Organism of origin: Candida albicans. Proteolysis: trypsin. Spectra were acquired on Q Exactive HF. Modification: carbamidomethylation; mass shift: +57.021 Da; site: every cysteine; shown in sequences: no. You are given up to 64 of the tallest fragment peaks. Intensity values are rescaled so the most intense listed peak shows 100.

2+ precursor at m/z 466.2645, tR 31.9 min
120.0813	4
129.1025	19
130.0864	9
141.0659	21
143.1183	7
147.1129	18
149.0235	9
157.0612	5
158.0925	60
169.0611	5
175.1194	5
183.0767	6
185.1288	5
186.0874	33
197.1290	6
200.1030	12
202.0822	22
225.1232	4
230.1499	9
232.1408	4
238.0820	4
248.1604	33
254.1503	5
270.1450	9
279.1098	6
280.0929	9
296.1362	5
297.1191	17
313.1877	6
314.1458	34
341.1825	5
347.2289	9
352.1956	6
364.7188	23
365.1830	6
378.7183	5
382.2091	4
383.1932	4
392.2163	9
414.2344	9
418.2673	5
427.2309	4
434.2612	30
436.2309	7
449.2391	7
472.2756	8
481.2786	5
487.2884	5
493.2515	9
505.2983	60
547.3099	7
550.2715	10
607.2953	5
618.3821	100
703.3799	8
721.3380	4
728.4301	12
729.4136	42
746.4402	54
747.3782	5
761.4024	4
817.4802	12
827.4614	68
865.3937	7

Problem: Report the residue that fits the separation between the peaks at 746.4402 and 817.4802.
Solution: The residue mass of alanine (A) is 71.0371, which matches the gap of 71.0400.

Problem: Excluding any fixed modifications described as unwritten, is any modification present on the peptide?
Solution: No, there is none to report.

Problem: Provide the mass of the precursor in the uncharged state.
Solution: 930.514 Da, where the mass equals 2 times (m/z − 1.00728).

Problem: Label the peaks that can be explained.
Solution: y1 = 147.11, y2 = 248.16, y3 = 347.23, y4 = 434.26, y5 = 505.30, y6 = 618.38, y7 = 746.44, y8 = 817.48, b2 = 186.09, b3 = 314.15, b4 = 427.23, y1-H2O = 129.10, y1-NH3 = 130.09, y2-H2O = 230.15, y5-H2O = 487.29, y7-H2O = 728.43, y7-NH3 = 729.41, y7-H2O++ = 364.72, b2-NH3 = 169.06, b3-H2O = 296.14, b3-NH3 = 297.12, a2 = 158.09, internal LA = 185.13, internal AQ = 200.10, internal AQL = 313.19

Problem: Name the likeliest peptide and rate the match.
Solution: NAQLASVTK
Reliability: almost certain
Could also be: none

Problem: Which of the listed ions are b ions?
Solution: b2, b3 and b4.